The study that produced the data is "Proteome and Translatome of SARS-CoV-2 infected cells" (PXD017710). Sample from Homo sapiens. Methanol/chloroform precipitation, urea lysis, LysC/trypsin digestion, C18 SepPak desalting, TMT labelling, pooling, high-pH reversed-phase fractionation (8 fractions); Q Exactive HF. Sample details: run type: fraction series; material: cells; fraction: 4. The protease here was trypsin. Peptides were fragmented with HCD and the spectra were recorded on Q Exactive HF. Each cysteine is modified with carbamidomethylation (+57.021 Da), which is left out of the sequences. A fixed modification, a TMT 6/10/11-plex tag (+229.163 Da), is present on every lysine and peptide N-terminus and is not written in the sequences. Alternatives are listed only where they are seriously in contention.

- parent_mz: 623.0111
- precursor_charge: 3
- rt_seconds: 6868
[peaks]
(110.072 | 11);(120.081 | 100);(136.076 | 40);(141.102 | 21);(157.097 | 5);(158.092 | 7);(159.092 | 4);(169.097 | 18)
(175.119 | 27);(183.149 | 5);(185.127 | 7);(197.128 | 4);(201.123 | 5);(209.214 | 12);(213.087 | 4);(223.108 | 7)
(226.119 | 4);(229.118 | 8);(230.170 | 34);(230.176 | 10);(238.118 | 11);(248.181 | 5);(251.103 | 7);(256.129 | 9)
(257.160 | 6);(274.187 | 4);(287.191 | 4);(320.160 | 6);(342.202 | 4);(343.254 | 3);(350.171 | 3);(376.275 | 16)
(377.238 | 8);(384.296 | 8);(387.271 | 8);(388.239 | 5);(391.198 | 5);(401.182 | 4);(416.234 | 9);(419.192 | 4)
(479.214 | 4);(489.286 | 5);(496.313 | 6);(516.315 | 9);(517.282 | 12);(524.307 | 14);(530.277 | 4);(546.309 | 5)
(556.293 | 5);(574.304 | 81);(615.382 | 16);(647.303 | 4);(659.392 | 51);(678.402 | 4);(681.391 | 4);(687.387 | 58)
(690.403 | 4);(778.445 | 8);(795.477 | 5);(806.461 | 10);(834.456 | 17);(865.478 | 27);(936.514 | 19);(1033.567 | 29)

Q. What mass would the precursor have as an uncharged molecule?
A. In daltons, 1866.011, from (m/z − 1.00728) × 3.

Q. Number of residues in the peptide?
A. Number of residues: 15.

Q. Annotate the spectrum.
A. y1 +R = 175.119; y2 +V = 274.187; y3 +I = 387.271; y4 +E = 516.315; y5 +V = 615.382; y6 +Y = 778.445; y7 +S = 865.478; y8 +A = 936.514; y9 +P = 1033.567; b1 +G = 287.191; b2 +E = 416.234; b3 +T = 517.282; b4 +G = 574.304; b5 +L = 687.387; b6 +F = 834.456; y1-17 = 158.092; y2-17 = 257.160; b4-18 = 556.293; a2 = 388.239; a3 = 489.286; a4 = 546.309; a5 = 659.392; a6 = 806.461; int PA-28 = 141.102; int PA = 169.097; int VE-28 = 201.123; int SY-28 = 223.108; int VE = 229.118; int PAS-18 = 238.118; int SY = 251.103; int PAS = 256.129; int VEI = 342.202; int SYV = 350.171; int PASY = 419.192; int SYVE = 479.214; int PASYVE = 647.303; imm. F = 120.081; imm. Y = 136.076; cleaved tag = 230.170

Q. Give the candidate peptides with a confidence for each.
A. GETGLFPASYVEIVR, very strong, 99%

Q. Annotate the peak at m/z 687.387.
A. m/z 687.387, ion b5, the first 5 residues (GETGL), charge 1+.

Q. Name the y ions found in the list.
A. y1, y2, y3, y4, y5, y6, y7, y8 and y9.

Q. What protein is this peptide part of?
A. Sorting nexin-33 (SNX33, Q8WV41), residues 46 to 60.